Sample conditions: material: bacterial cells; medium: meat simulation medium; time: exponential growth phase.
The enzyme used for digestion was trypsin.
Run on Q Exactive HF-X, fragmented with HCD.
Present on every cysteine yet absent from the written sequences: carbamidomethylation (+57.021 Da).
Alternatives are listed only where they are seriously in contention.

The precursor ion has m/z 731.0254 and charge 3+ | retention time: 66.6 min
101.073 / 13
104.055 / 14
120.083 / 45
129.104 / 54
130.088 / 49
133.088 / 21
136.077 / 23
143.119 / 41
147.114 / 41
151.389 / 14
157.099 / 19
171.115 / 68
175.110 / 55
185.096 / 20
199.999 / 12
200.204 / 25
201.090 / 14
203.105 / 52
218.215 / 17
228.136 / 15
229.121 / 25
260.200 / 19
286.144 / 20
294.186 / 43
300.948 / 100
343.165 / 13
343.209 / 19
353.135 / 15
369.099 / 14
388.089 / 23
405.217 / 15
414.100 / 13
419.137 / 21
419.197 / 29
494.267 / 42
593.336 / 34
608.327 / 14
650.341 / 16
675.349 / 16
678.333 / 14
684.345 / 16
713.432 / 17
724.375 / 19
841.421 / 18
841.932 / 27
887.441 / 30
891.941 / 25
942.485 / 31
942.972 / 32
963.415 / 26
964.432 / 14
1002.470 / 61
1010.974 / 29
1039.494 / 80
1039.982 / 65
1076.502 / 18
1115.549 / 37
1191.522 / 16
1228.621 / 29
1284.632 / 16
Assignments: y1+ 147.11 | y2+ 294.19 | y4+ 494.27 | y5+ 593.34 | y6+ 724.38 | y7+ 887.44 | y8+ 1002.47 | y9+ 1115.55 | y17++ 1010.97 | y18++ 1039.49 | b2+ 171.12 | b3+ 228.14 | b4+ 343.17 | b9+ 963.42 | b10+ 1076.50 | y1-H2O+ 129.10 | y1-NH3+ 130.09 | y3-H2O+ 405.22 | a2+ 143.12 | internal AE 201.09 | internal ID 229.12 | imm. M 104.06 | imm. F 120.08 | imm. Y 136.08
Top candidate: LGGDDFDN[Deamidated]KIIDYMVAEFK [0.90]
Calculated mass: 2190.0191 Da
Precursor error: +16.1 ppm
Cleavages seen: 13 of 18
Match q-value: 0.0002
Stretches of unproven order: D5-K9, A16-E17